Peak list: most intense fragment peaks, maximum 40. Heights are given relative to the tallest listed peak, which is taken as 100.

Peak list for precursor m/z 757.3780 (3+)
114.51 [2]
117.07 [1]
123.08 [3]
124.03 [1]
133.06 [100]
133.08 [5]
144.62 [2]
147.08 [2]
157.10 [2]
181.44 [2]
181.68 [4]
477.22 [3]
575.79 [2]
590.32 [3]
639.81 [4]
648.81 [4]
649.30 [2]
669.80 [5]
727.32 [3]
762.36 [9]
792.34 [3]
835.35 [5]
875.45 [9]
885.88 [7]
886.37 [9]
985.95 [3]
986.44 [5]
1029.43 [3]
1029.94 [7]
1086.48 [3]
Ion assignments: 477.22: b8 2+; 590.32: y5; 639.81: b11-H2O 2+; 648.81: b11 2+; 762.36: y7; 875.45: y8
Potential peptides: {"LTEDHIPM[+15.9949]LTEVLGDEDKAK": "probable"}
Modified residues: oxidation on M8 | Chemical formula: C97H160N24O36S | Precursor error: -1.1 ppm | Explained intensity: 15% | Bond coverage: 5 of 19 | Observed mass: 2269.112 Da | Order not fixed by the main ion series: L1-M8, L9-E11, G14-D15, E16-K20

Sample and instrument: Sample species: Arabidopsis thaliana. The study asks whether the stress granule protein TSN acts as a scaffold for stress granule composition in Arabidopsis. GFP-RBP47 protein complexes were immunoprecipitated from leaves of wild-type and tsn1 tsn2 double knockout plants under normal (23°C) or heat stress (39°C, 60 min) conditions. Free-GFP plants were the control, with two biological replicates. Sample details: material: leaf; extract: anti-GFP immunoprecipitate, on-bead tryptic digest. Protein digestion was performed with trypsin. Instrument used: LTQ Orbitrap.